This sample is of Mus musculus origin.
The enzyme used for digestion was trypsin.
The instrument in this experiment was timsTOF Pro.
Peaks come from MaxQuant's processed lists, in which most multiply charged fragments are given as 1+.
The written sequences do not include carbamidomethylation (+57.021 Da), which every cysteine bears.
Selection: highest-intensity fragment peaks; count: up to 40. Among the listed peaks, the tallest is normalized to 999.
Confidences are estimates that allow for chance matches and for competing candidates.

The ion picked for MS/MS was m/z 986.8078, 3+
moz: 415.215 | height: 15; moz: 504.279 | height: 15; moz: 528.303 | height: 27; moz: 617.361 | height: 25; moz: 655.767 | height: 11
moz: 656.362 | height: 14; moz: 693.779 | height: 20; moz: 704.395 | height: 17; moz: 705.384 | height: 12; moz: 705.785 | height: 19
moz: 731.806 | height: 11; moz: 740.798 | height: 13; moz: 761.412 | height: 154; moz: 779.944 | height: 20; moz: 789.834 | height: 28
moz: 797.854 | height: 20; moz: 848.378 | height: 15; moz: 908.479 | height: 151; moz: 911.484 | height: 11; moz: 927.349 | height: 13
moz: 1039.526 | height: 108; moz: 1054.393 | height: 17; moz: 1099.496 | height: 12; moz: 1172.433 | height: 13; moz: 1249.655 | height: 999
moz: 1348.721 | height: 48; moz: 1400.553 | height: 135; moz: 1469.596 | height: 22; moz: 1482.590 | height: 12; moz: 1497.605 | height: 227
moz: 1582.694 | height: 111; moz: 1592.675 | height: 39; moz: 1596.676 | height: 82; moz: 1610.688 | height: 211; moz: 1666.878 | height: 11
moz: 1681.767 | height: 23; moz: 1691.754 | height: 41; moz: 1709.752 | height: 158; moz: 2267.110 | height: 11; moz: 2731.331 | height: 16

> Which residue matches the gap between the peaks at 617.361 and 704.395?
Gap: 87.034 | Match: serine (S) | Residue mass: 87.032

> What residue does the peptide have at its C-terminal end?
That is arginine (R).

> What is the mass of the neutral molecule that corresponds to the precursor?
From (m/z − 1.00728) × 3 we get 2957.402 Da.

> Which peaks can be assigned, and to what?
1249.655 [y11] | 1497.605 [b13] | 1610.688 [b14] | 1709.752 [b15] | 761.412 [y7] | 908.479 [y8] | 1400.553 [b12] | 1582.694 [a14] | 1039.526 [y9] | 1348.721 [y12] | 1691.754 [b15-H2O] | 1592.675 [b14-H2O] | 528.303 [b5] | 617.361 [y5] | 1681.767 [a15] | 779.944 [y14^2] | 704.395 [y6] | 415.215 [b4] | 504.279 [y4] | 656.362 [b6] | 740.798 [b13-NH3^2] | 1099.496 [b19^2]

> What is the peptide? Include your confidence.
- DISVLQCHGDCDPLVPLMFGSLTVER	99%

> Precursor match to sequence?
Calc. m/z 986.8101, error -2.4 ppm.